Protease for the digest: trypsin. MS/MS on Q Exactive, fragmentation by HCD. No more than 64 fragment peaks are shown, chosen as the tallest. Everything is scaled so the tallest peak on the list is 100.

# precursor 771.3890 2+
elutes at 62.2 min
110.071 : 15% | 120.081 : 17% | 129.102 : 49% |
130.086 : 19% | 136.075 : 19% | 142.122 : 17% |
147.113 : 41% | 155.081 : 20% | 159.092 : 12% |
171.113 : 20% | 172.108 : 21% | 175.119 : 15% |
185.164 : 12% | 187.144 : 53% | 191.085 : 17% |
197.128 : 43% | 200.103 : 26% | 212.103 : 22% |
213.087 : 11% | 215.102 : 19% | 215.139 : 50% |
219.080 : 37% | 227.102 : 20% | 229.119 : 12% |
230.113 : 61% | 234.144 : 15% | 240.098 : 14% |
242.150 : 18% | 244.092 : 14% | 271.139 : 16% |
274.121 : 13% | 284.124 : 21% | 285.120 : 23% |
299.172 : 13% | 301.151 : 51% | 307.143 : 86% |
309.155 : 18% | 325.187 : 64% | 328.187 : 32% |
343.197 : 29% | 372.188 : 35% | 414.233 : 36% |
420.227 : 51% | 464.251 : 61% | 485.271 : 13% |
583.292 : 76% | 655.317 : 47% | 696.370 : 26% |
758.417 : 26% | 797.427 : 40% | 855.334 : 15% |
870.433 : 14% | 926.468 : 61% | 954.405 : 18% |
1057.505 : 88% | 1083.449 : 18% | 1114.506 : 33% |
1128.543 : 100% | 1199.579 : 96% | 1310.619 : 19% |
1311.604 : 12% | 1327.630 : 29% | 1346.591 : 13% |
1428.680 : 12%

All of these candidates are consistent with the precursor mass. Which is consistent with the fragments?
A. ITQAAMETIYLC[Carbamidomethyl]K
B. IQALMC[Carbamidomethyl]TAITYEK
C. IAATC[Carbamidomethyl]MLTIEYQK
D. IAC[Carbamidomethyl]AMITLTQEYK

A: ITQAAMETIYLC[Carbamidomethyl]K. Matched ions (b and y): 16 for A, 3 for B, 2 for C and 2 for D.

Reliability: secure, 99%
Assigned peaks: y9 at 1128.54, y10 at 1199.58, y8 at 1057.51, y2 at 307.14, y4 at 583.29, b3-H2O at 325.19, y7 at 926.47, internal TQ at 230.11, a2 at 187.14, y3 at 420.23, internal TQA at 301.15, b2 at 215.14, y1-H2O at 129.10, y11-H2O(2+) at 655.32, b2-H2O at 197.13, y1 at 147.11, y6 at 797.43, b4 at 414.23, internal TQAA at 372.19, y11 at 1327.63, b3 at 343.20, internal QA at 200.10, y5 at 696.37, internal TQ-H2O at 212.10, internal QA-CO at 172.11, y1-NH3 at 130.09, immonium Y at 136.08, y11-NH3 at 1310.62, internal QAA at 271.14, b5 at 485.27, internal LC[Carbamidomethyl] at 274.12, y12 at 1428.68